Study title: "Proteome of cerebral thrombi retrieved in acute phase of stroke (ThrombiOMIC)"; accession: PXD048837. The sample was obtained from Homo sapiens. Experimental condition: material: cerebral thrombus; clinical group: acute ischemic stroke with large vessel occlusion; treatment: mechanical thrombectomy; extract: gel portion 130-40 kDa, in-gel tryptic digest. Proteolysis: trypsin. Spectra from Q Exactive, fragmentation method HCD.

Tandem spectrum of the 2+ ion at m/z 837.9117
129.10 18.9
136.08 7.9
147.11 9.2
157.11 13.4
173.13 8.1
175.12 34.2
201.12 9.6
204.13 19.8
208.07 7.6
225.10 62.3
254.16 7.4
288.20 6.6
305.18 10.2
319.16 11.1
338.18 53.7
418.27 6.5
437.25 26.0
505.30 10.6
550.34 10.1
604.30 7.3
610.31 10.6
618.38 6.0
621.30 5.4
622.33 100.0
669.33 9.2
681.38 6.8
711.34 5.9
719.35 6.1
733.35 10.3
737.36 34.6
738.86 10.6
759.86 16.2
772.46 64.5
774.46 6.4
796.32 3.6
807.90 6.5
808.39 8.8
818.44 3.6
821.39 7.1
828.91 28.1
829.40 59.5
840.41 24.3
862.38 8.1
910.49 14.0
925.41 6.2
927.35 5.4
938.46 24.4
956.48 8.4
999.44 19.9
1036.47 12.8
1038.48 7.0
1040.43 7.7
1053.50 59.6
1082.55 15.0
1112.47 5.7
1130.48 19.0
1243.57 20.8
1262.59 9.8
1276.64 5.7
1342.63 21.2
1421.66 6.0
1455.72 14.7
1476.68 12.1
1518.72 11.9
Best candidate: RPPLC(pam)YHN(deam)GVQYR (98%)
Modifications: propionamide on C5 and deamidation on N8; Error: -0.5 ppm; Bonds covered: 6 of 12; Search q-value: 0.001; Organism: Homo sapiens; Precursor neutral mass: 1673.809 Da; Order not shown by the fragments: P3-H7, G9-Q11
Peaks accounted for:
175.12 → y1
338.18 → y2
622.33 → y5
737.36 → y6
1421.66 → y11
711.34 → y11^2+
1518.72 → y12
759.86 → y12^2+
254.16 → b2
938.46 → b7
1053.50 → b8
669.33 → b11^2+
157.11 → y1-H2O
1036.47 → b8-NH3
828.91 → p-H2O^2+
829.40 → p-NH3^2+
136.08 → imm Y